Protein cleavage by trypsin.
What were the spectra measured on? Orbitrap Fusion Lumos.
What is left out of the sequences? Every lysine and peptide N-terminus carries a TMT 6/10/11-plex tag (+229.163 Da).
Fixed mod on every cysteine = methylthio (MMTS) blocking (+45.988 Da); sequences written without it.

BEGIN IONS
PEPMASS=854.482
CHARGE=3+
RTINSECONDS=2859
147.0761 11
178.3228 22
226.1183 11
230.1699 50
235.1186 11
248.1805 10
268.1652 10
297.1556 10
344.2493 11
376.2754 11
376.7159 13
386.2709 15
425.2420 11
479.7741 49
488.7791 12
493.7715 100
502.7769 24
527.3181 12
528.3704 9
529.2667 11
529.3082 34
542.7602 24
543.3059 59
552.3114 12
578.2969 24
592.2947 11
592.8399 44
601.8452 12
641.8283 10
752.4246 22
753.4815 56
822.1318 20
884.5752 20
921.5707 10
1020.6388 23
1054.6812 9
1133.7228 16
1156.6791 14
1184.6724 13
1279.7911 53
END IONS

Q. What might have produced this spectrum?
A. RPAS(+79.97)EPHVVPQAVKPAVIQ
Confidence: 99%

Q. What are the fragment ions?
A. b7-H3PO4²⁺ at 493.7715, b8-H3PO4²⁺ at 543.3059, PQAVK internal at 753.4815, y10 at 1279.7911, intact tag at 230.1699, b9-H3PO4²⁺ at 592.8399, b7²⁺ at 542.7602, b5-H3PO4 at 752.4246, y6 at 884.5752, b1 at 386.2709, b9-H3PO4 at 1184.6724, b5-H3PO4²⁺ at 376.7159, y5 at 527.3181, PH internal at 235.1186, PQ internal at 226.1183, y1 at 147.0761, b8²⁺ at 592.2947, b6-H3PO4²⁺ at 425.2420, b9²⁺ at 641.8283, PAV internal at 268.1652, PQA internal at 297.1556, AVK internal at 528.3704, y8 at 1054.6812

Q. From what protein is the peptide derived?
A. Titin (Ttn, A2ASS6), residues 753 to 771.

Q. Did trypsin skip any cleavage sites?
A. None present.

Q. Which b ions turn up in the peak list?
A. b1, b7, b8 and b9.